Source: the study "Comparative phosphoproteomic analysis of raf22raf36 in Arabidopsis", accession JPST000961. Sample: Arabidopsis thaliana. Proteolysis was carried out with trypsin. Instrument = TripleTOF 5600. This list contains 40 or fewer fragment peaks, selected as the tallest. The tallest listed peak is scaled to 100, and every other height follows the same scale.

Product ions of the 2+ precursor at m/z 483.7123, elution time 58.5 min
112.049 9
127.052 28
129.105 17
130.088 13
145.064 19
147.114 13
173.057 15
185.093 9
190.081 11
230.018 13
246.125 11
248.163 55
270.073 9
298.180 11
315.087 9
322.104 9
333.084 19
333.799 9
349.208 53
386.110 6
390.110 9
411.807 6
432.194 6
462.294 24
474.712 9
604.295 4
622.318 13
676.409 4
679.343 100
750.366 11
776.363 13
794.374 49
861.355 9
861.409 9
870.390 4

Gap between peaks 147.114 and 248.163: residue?
Delta = 101.049; match: threonine (T) (residue mass 101.048).

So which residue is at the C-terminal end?
Lysine (K).

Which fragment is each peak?
mz,ion
130.09,y1-NH3
147.11,y1
173.06,b2
248.16,y2
270.07,b3-H2O
349.21,y3
390.11,GDGC[Carbamidomethyl] internal
432.19,GC[Carbamidomethyl]IT internal
462.29,y4
474.71,p-H2O++
622.32,y5
679.34,y6
776.36,y7-H2O
794.37,y7

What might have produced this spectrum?
1) DGDGC[Carbamidomethyl]ITTK, 0.99

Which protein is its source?
Calmodulin-1 (CAM1, P0DH95), residues 23 to 31; the same sequence is also encoded elsewhere (other genes: 6).